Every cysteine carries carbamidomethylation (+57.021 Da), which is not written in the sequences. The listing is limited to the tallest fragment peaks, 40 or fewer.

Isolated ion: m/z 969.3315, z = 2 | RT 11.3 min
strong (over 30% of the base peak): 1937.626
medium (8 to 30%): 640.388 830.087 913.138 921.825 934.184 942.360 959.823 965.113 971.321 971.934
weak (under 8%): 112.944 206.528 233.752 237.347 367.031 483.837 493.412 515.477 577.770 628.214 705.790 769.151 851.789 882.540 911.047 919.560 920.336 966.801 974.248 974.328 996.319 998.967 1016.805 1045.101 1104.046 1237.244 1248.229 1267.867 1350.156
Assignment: NEYPEEESSDGDEDS[+79.9663]R
Confidence: 20%
Runners-up: NEYPEEESS[+79.9663]DGDEDSR (15%); NEYPEEES[+79.9663]SDGDEDSR (15%); NEY[+79.9663]PEEESSDGDEDSR (10%); none of these (40%)
Too few site-determining ions to place the modification firmly.
Precursor neutral mass: 1936.648 Da
Assignments (top candidate):
mz,ion
920.336,precursor-H3PO4^2

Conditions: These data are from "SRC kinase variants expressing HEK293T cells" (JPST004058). The sample originates from Homo sapiens. Sample details: strain: HEK293T; material: cell lysate; extract: TiO2 phosphopeptide enrichment. Cleavage enzyme: trypsin.